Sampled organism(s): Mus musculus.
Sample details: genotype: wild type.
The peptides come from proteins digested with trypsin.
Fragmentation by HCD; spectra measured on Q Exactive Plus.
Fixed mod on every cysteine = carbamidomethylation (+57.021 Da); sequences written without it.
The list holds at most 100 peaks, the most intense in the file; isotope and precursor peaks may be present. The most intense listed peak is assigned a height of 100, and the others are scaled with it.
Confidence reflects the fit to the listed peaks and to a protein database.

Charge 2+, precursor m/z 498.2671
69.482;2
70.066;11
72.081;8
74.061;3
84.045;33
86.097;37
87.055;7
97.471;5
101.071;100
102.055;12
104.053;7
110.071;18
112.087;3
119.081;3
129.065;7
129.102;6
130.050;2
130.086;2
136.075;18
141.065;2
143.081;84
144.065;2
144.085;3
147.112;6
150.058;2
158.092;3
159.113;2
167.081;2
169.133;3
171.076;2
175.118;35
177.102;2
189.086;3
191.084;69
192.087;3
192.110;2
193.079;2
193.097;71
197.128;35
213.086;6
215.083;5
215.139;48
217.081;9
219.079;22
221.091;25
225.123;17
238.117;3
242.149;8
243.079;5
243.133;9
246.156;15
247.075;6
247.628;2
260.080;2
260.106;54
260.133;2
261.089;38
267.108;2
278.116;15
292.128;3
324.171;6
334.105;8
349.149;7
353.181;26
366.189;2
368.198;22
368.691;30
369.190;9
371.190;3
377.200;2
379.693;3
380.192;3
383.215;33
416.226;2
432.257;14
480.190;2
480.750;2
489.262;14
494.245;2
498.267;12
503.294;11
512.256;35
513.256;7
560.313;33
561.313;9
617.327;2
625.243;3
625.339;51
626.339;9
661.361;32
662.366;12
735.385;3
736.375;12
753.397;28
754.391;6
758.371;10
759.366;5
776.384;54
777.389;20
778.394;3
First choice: ELQLEHAR
Assignment confidence: near certain
Other candidates: none
Modifications: none
Calculated mass: 994.5196 Da
Mass error: +0.1 ppm
Explained intensity: 44%
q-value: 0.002
Source protein: Electrogenic aspartate/glutamate antiporter SLC25A12, mitochondrial (Slc25a12, Q8BH59)
Location: 156-163
Neutral mass: 994.520 Da
Termini: one end was not made by the enzyme
Identified fragments:
mz,ion
101.07,immonium Q
625.34,y5
215.14,a2
86.10,immonium L/I
175.12,y1
512.26,y4
84.05,immonium E-H2O
383.22,y3
368.69,y6-NH3++
753.40,y6
353.18,b3-H2O
368.20,y6-H2O++
110.07,immonium H
225.12,b2-H2O
246.16,y2
489.26,precursor-H2O++
498.27,precursor++
102.06,a1
736.38,y6-NH3
626.34,y5 13C
369.19,y6-NH3++ 13C
243.13,b2
513.26,y4 13C
371.19,b3
158.09,y1-NH3
735.39,y6-H2O
380.19,int(LEH)
112.09,immonium R-NH3
494.25,y4-H2O
366.19,y3-NH3
247.63,y4-H2O++
377.20,y6++